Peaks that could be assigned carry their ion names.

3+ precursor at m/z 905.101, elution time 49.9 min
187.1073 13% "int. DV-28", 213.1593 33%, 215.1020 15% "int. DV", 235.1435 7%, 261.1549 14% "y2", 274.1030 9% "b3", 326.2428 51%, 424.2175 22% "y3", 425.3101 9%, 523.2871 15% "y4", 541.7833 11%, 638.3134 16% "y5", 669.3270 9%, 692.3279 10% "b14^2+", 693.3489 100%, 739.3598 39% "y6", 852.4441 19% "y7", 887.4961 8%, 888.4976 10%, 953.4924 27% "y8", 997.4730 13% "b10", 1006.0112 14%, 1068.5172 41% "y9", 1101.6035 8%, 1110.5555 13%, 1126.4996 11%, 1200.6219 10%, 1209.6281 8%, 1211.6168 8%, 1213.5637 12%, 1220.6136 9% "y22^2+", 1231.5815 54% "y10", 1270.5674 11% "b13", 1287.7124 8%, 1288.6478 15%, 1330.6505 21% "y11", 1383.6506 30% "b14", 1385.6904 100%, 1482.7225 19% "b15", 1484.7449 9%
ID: GDTPYGGVHLTDGIVYDTLTDVYNK (99%)
PTMs: none
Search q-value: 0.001
Measured neutral mass: 2712.281 Da
Probably co-isolated: IVIVPPFPESVAEGDLK, charge 2, m/z 905.50; its peaks: b2 213.1593, b3 326.2428, b4 425.3101, y12 1288.6478, y13 1385.6904

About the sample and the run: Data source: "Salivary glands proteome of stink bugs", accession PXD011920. The sample: material: salivary glands (mature females); extract: soluble protein, trypsin digest. Digestion enzyme: trypsin. What were the spectra measured on? Q Exactive Plus.